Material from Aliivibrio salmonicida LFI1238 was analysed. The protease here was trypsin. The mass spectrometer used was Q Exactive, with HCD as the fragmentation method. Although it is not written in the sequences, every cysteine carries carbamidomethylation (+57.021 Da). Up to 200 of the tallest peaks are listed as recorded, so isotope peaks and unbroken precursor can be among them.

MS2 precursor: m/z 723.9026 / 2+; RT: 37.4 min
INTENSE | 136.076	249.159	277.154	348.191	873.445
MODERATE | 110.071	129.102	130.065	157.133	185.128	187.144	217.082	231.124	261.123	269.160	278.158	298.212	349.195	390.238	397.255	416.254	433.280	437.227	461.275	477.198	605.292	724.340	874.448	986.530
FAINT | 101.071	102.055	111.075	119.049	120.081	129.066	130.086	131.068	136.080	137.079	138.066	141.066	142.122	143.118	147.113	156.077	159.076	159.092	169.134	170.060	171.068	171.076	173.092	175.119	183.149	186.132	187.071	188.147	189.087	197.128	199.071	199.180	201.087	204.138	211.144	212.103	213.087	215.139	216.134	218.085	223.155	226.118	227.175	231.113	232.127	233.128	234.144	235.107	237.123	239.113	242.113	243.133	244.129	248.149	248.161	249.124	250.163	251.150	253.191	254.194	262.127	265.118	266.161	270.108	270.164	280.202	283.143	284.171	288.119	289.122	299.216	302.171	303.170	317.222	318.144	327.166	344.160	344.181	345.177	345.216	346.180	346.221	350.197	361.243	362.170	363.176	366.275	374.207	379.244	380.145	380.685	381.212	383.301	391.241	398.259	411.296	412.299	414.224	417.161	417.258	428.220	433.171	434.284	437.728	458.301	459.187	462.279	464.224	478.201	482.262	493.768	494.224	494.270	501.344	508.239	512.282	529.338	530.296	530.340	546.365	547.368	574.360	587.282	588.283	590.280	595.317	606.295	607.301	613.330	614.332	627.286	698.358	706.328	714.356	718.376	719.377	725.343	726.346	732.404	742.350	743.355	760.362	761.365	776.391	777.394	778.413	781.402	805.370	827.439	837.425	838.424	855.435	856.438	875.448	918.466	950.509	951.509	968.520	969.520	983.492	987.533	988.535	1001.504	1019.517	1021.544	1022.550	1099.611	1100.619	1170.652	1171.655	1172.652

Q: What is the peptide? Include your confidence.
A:
  YLALLPYTDKHL (confident)

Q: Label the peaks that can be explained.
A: 110.071 H immonium, 111.075 H immonium isotope, 136.076 Y immonium, 137.079 Y immonium isotope, 157.133 int. LA-CO, 183.149 int. LP-CO, 185.128 int. LA, 186.132 int. LA isotope, 189.087 int. TD-CO, 199.071 int. TD-H2O, 199.180 int. LL-CO, 211.144 int. LP, 216.134 int. DK-CO, 217.082 int. TD, 218.085 int. TD isotope, 227.175 int. LL, 233.128 int. PY-CO, 237.123 int. YT-CO, 244.129 int. DK, 249.159 a2, 250.163 a2 isotope, 251.150 y2-H2O, 261.123 int. PY, 262.127 int. PY isotope, 265.118 int. YT, 266.161 int. KH, 269.160 y2, 270.164 y2 isotope, 277.154 b2, 278.158 b2 isotope, 298.212 int. LAL, 299.216 int. LAL isotope, 327.166 int. TDK-H2O, 344.160 int. PYT-H2O, 345.177 int. TDK, 346.180 int. TDK isotope, 348.191 b3, 349.195 b3 isotope, 350.197 b3 2nd isotope, 362.170 int. PYT, 363.176 int. PYT isotope, 374.207 int. LPY, 379.244 y3-H2O, 380.145 int. YTD, 397.255 y3, 398.259 y3 isotope, 411.296 int. LALL, 412.299 int. LALL isotope, 428.220 y7-H2O 2+, 433.280 a4, 434.284 a4 isotope, 437.227 y7 2+, 437.728 y7 2+ isotope, 461.275 b4, 462.279 b4 isotope, 477.198 int. PYTD, 478.201 int. PYTD isotope, 493.768 y8 2+, 494.270 y4-H2O, 508.239 int. YTDK, 512.282 y4, 546.365 a5, 547.368 a5 isotope, 574.360 b5, 595.317 y5-H2O, 605.292 int. PYTDK, 606.295 int. PYTDK isotope, 607.301 int. PYTDK 2nd isotope, 613.330 y5, 614.332 y5 isotope, 742.350 int. PYTDKH, 743.355 int. PYTDKH isotope, 776.391 y6, 777.394 y6 isotope, 855.435 y7-H2O, 856.438 y7-H2O isotope, 873.445 y7, 874.448 y7 isotope, 875.448 y7 2nd isotope, 968.520 y8-H2O, 969.520 y8-H2O isotope, 986.530 y8, 987.533 y8 isotope, 988.535 y8 2nd isotope, 1099.611 y9, 1100.619 y9 isotope, 1170.652 y10, 1171.655 y10 isotope, 1172.652 y10 2nd isotope
Another precursor seems to contribute: TLEFSDGRIPVIAGTGANATHEAVTFSK (4+), giving 147.113 y1, 215.139 b2, 234.144 y2, 344.181 b3, 381.212 y3, 482.262 y4, 918.466 y8, 1019.517 b9